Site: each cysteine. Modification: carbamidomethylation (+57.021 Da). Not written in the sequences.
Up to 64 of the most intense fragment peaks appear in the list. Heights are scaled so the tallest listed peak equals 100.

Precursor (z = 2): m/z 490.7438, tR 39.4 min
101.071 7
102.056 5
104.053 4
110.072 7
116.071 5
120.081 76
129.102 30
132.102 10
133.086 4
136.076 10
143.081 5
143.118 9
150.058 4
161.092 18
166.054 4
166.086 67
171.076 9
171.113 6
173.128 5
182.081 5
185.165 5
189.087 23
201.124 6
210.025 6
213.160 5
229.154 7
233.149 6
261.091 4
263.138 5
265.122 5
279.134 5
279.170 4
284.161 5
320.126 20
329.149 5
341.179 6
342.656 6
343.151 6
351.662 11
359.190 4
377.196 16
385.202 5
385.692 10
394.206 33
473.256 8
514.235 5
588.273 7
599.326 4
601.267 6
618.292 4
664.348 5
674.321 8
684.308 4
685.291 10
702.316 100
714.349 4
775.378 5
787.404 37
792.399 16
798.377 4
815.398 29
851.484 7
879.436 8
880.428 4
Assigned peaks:
- 101.07: immonium Q
- 120.08: immonium F
- 161.09: a2
- 166.09: y1
- 171.08: b2-H2O
- 189.09: b2
- 279.17: y2
- 342.66: b6-H2O++
- 343.15: b6-NH3++
- 351.66: b6++
- 514.24: internal QRDN
- 588.27: b5
- 674.32: a6
- 684.31: b6-H2O
- 685.29: b6-NH3
- 702.32: b6
- 775.38: y6-NH3
- 787.40: a7
- 792.40: y6
- 798.38: b7-NH3
- 815.40: b7
- 879.44: y7
Peptide: TSQRDNIF
Certainty: almost certain
Modified residues: none; Share of listed intensity explained: 60%; Bonds covered: 5 of 7; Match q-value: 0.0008

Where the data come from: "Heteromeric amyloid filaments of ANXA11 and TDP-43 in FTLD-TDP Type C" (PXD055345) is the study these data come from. Taxonomy: Homo sapiens. Sample details: material: prefrontal cortex, sarkosyl-insoluble filament extract; clinical group: FTLD-TDP type C; extract: sarkosyl-insoluble, chymotrypsin digest; fraction: 1. Enzymatic digestion was performed using chymotrypsin. Instrument: Q Exactive Plus (fragmentation by HCD).